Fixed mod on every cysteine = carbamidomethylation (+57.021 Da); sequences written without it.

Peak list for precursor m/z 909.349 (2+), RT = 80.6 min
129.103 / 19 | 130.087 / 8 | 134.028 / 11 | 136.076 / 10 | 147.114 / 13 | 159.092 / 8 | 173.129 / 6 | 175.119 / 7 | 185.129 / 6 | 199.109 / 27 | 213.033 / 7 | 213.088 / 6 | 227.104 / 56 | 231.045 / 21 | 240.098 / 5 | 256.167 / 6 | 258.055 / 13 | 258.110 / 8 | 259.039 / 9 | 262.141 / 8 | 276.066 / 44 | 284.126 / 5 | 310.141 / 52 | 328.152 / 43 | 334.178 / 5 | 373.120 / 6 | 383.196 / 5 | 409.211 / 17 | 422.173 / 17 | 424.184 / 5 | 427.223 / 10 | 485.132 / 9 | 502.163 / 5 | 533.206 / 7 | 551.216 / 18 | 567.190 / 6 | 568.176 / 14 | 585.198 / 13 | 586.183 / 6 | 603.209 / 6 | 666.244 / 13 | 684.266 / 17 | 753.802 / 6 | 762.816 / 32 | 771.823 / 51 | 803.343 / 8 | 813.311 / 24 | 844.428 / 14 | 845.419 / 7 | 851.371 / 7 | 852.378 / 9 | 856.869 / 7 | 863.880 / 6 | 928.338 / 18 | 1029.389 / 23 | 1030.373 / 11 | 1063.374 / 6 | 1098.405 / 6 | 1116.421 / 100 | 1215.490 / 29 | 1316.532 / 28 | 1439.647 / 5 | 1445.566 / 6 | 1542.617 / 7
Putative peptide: CN(deam)PETVSTDFDECDK
Confidence: 0.99
Mods: deamidation on N2; Formula: C72H108N18O33S2; Matched intensity: 74%; Species: Homo sapiens; Observed mass: 1816.683 Da
Fragment ions:
129.103 / 19 (y1-H2O) | 130.087 / 8 (y1-NH3) | 134.028 / 11 (unassigned) | 136.076 / 10 (unassigned) | 147.114 / 13 (y1) | 159.092 / 8 (unassigned) | 173.129 / 6 (unassigned) | 175.119 / 7 (unassigned) | 185.129 / 6 (unassigned) | 199.109 / 27 (internal-PE-CO) | 213.033 / 7 (unassigned) | 213.088 / 6 (internal-N(deam)P) | 227.104 / 56 (internal-PE) | 231.045 / 21 (unassigned) | 240.098 / 5 (unassigned) | 256.167 / 6 (unassigned) | 258.055 / 13 (b2-H2O) | 258.110 / 8 (unassigned) | 259.039 / 9 (b2-NH3) | 262.141 / 8 (y2) | 276.066 / 44 (b2) | 284.126 / 5 (unassigned) | 310.141 / 52 (internal-PET-H2O) | 328.152 / 43 (internal-PET) | 334.178 / 5 (unassigned) | 373.120 / 6 (b3) | 383.196 / 5 (unassigned) | 409.211 / 17 (unassigned) | 422.173 / 17 (y3) | 424.184 / 5 (unassigned) | 427.223 / 10 (internal-PETV) | 485.132 / 9 (b4-NH3) | 502.163 / 5 (b4) | 533.206 / 7 (y4-H2O) | 551.216 / 18 (y4) | 567.190 / 6 (unassigned) | 568.176 / 14 (unassigned) | 585.198 / 13 (b5-H2O) | 586.183 / 6 (b5-NH3) | 603.209 / 6 (b5) | 666.244 / 13 (y5) | 684.266 / 17 (b6-H2O) | 753.802 / 6 (unassigned) | 762.816 / 32 (y13-H2O 2+) | 771.823 / 51 (y13 2+) | 803.343 / 8 (unassigned) | 813.311 / 24 (y6) | 844.428 / 14 (unassigned) | 845.419 / 7 (unassigned) | 851.371 / 7 (unassigned) | 852.378 / 9 (unassigned) | 856.869 / 7 (unassigned) | 863.880 / 6 (unassigned) | 928.338 / 18 (y7) | 1029.389 / 23 (y8) | 1030.373 / 11 (unassigned) | 1063.374 / 6 (unassigned) | 1098.405 / 6 (y9-H2O) | 1116.421 / 100 (y9) | 1215.490 / 29 (y10) | 1316.532 / 28 (y11) | 1439.647 / 5 (unassigned) | 1445.566 / 6 (unassigned) | 1542.617 / 7 (unassigned)

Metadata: The sample is from Homo sapiens. Sample details: method: Q Exactive, LC-MS/MS. Fragmented using HCD.